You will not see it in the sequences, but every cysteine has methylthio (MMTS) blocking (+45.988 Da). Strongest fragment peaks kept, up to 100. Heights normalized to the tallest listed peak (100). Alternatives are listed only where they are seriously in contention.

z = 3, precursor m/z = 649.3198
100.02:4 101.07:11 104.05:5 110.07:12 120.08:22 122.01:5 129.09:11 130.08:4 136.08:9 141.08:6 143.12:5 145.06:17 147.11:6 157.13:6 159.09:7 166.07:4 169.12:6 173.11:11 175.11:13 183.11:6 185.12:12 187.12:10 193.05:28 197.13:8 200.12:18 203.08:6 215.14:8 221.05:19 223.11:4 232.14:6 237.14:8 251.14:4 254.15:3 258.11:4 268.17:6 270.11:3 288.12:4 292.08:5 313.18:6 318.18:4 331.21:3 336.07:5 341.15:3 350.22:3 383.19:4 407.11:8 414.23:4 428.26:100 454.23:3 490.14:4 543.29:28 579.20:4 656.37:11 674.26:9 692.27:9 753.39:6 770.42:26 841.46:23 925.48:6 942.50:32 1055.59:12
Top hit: ACADATLAQITANIDPVGR - 99%
Chemical formula: C80H136N24O28S2
Calculated monoisotopic mass: 1944.9397 Da
Precursor error: -1.1 ppm
Backbone bonds with an ion: 14 of 18
Labelled peaks:
* 101.07 = immonium Q
* 193.05 = a2
* 215.14 = int(TL)
* 221.05 = b2
* 232.14 = y2
* 254.15 = int(PVG)
* 258.11 = int(ADA)
* 270.11 = int(DAT-H2O)
* 288.12 = int(DAT)
* 292.08 = b3
* 331.21 = y3
* 336.07 = int(CAD)
* 407.11 = b4
* 414.23 = int(TLAQ)
* 428.26 = y4
* 543.29 = y5
* 579.20 = b6
* 656.37 = y6
* 674.26 = b7-H2O
* 692.27 = b7
* 753.39 = y7-NH3
* 770.42 = y7
* 841.46 = y8
* 925.48 = y9-NH3
* 942.50 = y9
* 1055.59 = y10

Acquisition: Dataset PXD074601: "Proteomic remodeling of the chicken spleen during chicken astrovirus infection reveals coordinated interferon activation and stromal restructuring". Derived from Gallus gallus. Sample conditions: strain: specific-pathogen-free White Leghorn; material: spleen; time: 4 days post-infection. enzyme=trypsin. Recorded on Q Exactive.